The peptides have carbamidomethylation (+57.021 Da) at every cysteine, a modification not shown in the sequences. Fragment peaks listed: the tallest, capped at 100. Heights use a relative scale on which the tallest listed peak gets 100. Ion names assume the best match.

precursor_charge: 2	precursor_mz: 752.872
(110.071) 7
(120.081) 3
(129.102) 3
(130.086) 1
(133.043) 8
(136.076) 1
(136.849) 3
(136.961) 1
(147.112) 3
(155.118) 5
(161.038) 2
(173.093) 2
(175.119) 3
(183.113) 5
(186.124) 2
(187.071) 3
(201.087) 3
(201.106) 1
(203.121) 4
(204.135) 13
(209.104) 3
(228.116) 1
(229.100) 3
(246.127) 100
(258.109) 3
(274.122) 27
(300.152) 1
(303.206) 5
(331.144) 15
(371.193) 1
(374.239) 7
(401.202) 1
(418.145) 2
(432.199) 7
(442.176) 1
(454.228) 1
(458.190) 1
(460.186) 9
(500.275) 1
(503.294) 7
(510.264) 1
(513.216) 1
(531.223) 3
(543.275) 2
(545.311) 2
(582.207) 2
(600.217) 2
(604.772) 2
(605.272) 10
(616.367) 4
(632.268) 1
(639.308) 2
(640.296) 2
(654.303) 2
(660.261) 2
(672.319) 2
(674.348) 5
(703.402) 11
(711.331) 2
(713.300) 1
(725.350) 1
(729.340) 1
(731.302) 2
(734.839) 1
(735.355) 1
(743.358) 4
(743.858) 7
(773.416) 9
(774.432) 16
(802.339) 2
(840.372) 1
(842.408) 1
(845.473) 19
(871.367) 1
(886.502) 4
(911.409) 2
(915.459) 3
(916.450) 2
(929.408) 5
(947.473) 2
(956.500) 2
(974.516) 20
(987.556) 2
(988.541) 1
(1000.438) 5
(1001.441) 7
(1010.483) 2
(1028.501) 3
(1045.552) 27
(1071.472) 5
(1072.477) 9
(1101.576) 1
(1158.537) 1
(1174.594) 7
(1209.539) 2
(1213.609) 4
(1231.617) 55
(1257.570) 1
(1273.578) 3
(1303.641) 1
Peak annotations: 147.112 y1+ +K; 204.135 y2+ +G; 303.206 y3+ +V; 374.239 y4+ +A; 616.367 y6+ +IE; 703.402 y7+ +S; 774.432 y8+ +A; 845.473 y9+ +A; 974.516 y10+ +E; 1045.552 y11+ +A; 1174.594 y12+ +E; 1231.617 y13+ +G; 274.122 b2+ +CI; 331.144 b3+ +G; 460.186 b4+ +E; 531.223 b5+ +A; 660.261 b6+ +E; 731.302 b7+ +A; 802.339 b8+ +A; 129.102 y1-H2O+; 130.086 y1-NH3+; 186.124 y2-H2O+; 956.500 y10-H2O+; 1213.609 y13-H2O+; 442.176 b4-H2O+; 513.216 b5-H2O+; 871.367 b9-H2O+; 133.043 a1+; 246.127 a2+; 632.268 a6+; 743.858 precursor-H2O++; 173.093 int(EA-CO); 187.071 int(GE); 201.087 int(EA); 258.109 int(GEA); 371.193 int(IGEA); 401.202 int(ASIE)
Interpretation: CIGEAEAASIEAVGK (confidence 99%)
Mods: only the fixed ones
Molecular formula: C62H105N17O24S
Theoretical neutral mass: 1503.7239 Da
Share of listed intensity explained: 68%
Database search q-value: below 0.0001
Order taken from the database: C1-I2, I10-E11

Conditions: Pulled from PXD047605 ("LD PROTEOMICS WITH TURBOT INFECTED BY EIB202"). This sample is of Scophthalmus maximus origin. Protein cleavage by trypsin. The fragmentation method was HCD, and the measurements were made on Q Exactive HF.